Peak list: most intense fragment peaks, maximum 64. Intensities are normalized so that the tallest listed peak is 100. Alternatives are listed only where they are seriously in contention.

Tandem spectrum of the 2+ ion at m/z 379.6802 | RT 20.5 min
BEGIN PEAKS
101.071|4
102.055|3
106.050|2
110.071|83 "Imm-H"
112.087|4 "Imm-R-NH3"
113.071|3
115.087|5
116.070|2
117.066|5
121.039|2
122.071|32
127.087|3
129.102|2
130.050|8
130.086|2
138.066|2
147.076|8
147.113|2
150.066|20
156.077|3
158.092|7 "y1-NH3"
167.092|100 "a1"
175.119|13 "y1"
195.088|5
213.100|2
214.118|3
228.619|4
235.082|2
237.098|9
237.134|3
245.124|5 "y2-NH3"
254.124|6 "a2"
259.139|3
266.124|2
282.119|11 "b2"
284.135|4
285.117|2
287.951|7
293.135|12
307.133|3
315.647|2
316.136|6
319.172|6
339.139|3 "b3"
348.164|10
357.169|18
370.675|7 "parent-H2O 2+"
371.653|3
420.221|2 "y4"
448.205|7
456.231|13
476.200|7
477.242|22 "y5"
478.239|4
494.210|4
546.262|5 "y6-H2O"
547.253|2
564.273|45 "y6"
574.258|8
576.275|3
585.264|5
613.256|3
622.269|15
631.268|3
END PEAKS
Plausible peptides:
  H[+57.0215]SGSASR (prob. 0.50)
  [+57.0215]-HSGSASR (prob. 0.35)
Neutral mass: 757.346 Da

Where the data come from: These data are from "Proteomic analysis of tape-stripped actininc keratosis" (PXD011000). The sample under study is from Homo sapiens. The sample: material: skin stratum corneum (tape strip); clinical group: normal skin. The peptides come from proteins digested with trypsin. Instrument and fragmentation method: Q Exactive, HCD.